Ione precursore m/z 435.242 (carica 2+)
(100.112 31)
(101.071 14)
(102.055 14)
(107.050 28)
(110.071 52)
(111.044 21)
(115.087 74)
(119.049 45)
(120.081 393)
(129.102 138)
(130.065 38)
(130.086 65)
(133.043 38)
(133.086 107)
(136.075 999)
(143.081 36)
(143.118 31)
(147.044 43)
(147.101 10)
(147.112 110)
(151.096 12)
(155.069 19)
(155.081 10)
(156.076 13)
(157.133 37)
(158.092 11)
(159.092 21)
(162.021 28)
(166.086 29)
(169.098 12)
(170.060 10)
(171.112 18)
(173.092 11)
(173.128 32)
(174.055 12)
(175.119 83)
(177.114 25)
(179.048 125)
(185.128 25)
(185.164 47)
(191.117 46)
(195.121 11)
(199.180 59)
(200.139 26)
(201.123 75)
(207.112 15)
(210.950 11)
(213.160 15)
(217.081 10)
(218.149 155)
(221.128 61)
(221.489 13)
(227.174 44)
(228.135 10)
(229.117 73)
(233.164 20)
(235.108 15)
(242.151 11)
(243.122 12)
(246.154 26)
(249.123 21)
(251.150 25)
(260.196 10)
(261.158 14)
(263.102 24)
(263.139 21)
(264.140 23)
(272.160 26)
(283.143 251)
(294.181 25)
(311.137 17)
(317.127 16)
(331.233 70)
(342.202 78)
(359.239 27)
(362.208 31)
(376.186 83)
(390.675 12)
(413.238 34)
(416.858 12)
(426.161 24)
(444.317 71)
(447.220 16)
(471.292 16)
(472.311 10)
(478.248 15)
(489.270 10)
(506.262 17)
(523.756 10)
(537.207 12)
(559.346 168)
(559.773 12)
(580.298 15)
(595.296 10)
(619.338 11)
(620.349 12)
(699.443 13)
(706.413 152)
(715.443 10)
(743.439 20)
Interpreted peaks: {"imm(F)": 120.081, "y1-18": 129.102, "y1-17": 130.086, "imm(Y)": 136.075, "y1": 147.112, "internal LA-28": 157.133, "internal LA": 185.128, "internal LL-28": 199.180, "y2-18": 200.139, "y2-17": 201.123, "y2": 218.149, "internal LL": 227.174, "internal DL": 229.117, "internal FD-28": 235.108, "internal FD": 263.102, "a2": 283.143, "b2": 311.137, "y3": 331.233, "internal DLL": 342.202, "internal FDL": 376.186, "internal DLLA": 413.238, "b3": 426.161, "y4": 444.317, "internal FDLL": 489.270, "y5": 559.346, "y6": 706.413}
Candidates, best first: {"YFDLLAK": "99%"}
Modified residues: none | Theoretical neutral mass: 868.4695 Da | Matched intensity: 64% | Backbone bonds with an ion: 6 of 6 | Precursor neutral mass: 868.469 Da

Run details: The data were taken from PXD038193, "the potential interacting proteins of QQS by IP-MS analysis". Sampled organism(s): Arabidopsis thaliana. The enzyme used for digestion was trypsin. MS2 spectra: HCD, acquired on LTQ.